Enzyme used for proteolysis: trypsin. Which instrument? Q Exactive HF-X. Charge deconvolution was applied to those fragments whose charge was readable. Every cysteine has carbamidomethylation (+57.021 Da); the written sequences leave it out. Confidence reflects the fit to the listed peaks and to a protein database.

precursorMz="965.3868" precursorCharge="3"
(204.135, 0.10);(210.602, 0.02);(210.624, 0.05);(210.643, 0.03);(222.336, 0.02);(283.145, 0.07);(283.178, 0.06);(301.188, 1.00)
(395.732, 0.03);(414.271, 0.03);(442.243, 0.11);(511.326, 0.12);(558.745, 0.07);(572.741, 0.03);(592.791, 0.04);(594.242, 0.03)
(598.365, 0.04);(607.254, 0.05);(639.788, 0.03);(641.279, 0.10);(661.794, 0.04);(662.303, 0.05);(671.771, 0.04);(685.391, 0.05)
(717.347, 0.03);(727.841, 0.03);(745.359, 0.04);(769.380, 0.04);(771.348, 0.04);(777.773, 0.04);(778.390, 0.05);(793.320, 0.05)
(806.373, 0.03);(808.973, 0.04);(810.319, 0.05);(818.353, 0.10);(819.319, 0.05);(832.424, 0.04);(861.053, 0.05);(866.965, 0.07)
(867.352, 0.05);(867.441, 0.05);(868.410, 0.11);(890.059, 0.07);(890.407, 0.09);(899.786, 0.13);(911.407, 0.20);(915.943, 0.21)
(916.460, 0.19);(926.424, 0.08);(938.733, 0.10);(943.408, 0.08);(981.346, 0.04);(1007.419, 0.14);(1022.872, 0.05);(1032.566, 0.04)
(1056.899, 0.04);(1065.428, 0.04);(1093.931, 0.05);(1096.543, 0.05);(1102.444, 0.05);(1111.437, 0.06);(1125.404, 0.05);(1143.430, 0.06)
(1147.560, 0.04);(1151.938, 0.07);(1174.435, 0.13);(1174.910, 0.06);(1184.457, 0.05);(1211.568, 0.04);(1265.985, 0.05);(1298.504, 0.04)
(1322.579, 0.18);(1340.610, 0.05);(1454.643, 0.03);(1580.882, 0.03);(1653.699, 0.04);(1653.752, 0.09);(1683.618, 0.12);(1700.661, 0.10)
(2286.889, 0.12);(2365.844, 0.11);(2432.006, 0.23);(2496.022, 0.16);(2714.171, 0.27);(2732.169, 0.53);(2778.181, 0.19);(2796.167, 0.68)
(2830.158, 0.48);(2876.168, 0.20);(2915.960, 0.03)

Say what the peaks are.
y2 at 204.135, y3 at 301.188, y4 at 414.271, y5 at 511.326, y6 at 598.365, y7 at 685.391, y8 at 832.424, y10 at 1096.543, y11 at 1211.568, y12 at 1340.610, y13 at 1454.643, y13++ at 727.841, y20 at 2365.844, b4 at 442.243, b7 at 745.359, b9 at 1007.419, b10++ at 572.741, b13++ at 777.773, b14 at 1683.618, b16++ at 981.346, y3-H2O at 283.178, y9-NH3 at 916.460, y12-H2O at 1322.579, y12-H2O++ at 661.794, y12-NH3++ at 662.303, y20-H2O++ at 1174.435, b11-H3PO4++ at 607.254, b12-H3PO4++ at 671.771, b14-H3PO4++ at 793.320, b15-H3PO4 at 1700.661, b17-H2O++ at 1022.872, b20-H3PO4++ at 1143.430, b22-H3PO4 at 2496.022

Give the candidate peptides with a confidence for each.
GRLDSSEM[Oxidation]DHS[Phospho]ENEDYTM[Oxidation]SSPLPGK
How sure: 99%

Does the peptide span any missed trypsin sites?
Cleavage did not occur after R2; the total is 1.

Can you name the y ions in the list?
y2, y3, y4, y5, y6, y7, y8, y10, y11, y12, y13 and y20.

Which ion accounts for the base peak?
The peak at m/z 301.188 is y3: the last 3 residues (PGK), charge 1+.